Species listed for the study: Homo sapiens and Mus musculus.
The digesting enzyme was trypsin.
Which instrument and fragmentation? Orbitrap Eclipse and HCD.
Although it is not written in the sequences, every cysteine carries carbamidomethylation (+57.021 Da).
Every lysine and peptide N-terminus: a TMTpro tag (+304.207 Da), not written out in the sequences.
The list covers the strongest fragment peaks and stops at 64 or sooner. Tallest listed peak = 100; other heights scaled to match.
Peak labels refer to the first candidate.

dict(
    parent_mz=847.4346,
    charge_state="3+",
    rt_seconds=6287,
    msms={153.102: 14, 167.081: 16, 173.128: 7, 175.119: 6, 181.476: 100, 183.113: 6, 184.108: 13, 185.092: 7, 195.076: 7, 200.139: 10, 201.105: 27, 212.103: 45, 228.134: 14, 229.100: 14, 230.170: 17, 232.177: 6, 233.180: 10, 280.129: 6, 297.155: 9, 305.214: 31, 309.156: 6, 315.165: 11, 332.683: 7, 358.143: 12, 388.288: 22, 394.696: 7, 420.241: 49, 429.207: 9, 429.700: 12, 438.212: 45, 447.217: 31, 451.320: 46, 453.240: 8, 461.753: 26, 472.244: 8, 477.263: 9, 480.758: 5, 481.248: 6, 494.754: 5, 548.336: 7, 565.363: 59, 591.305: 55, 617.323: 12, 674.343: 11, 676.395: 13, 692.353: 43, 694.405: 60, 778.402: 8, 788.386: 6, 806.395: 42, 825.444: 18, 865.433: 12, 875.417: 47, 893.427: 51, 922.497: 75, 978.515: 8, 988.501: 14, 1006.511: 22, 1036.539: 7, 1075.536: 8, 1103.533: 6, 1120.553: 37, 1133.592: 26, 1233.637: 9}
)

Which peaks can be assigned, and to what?
mz,ion
167.081,internal SP-H2O
184.108,internal PN-CO
185.092,internal SP
200.139,internal LN-CO
201.105,internal PM-CO
212.103,internal PN
228.134,internal LN
229.100,internal PM
297.155,internal NSL-H2O
305.214,tag ion
309.156,internal PNP
315.165,internal NSL
358.143,internal PME
420.241,b1
429.207,internal NSLN
451.320,y1
453.240,y5-NH3^2
461.753,y5^2
477.263,b2
548.336,y2-NH3
565.363,y2
591.305,b3
674.343,b4-H2O
676.395,y3-H2O
692.353,b4
694.405,y3
778.402,a5
788.386,b5-H2O
806.395,b5
825.444,y4
865.433,a6
875.417,b6-H2O
893.427,b6
922.497,y5
978.515,a7
988.501,b7-H2O
1006.511,b7
1036.539,y6
1103.533,b8-NH3
1120.553,b8
1133.592,y7
1233.637,b9

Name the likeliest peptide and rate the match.
N(+0.98)GNTNSLNLSSPNPMENK
Confidence: high, 99%

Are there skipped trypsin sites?
Count: 0.

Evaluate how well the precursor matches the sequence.
Calc. m/z 847.4351, error -0.5 ppm.

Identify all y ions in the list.
y1, y2, y3, y4, y5, y6 and y7.

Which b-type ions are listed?
b1, b2, b3, b4, b5, b6, b7, b8 and b9.